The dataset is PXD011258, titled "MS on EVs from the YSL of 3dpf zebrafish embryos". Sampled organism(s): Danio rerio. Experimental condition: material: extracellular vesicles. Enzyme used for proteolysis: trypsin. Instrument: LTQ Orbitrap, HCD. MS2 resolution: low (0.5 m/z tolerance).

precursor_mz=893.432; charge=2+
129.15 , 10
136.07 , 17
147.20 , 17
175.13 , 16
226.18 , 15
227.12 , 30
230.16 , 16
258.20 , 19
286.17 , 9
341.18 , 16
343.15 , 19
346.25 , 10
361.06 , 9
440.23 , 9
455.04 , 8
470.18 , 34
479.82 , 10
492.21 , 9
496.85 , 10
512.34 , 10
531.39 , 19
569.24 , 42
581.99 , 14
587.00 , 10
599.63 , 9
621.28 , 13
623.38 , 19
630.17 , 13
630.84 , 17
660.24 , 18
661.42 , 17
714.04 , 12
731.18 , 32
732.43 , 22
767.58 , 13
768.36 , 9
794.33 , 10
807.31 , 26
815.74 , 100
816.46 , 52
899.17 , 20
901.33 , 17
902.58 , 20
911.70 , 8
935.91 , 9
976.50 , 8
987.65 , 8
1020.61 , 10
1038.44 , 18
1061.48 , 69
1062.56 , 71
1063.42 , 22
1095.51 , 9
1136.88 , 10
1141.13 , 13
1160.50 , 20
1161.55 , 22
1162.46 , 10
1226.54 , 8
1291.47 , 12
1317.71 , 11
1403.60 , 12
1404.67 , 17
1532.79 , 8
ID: GVPENEVC(cam)AVAEWGIR (prob. 99%)
Modified residues: carbamidomethylation on C8
Formula: C77H120N22O25S
Calculated monoisotopic mass: 1784.8516 Da
Share of listed intensity explained: 30%
Bond coverage: 9 of 15
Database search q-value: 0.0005
Protein: P-type phospholipid transporter (abca1b, E7F2Y6)
Protein positions: 2035-2050
Neutral mass: 1784.849 Da
Labelled peaks:
129.15,a2
175.13,y1
226.18,a3
531.39,y9^2+ or y4
660.24,y5
731.18,y6
815.74,y14^2+
901.33,y8
1038.44,b10-NH3
1061.48,y9
1160.50,y10
1403.60,y12
1532.79,y13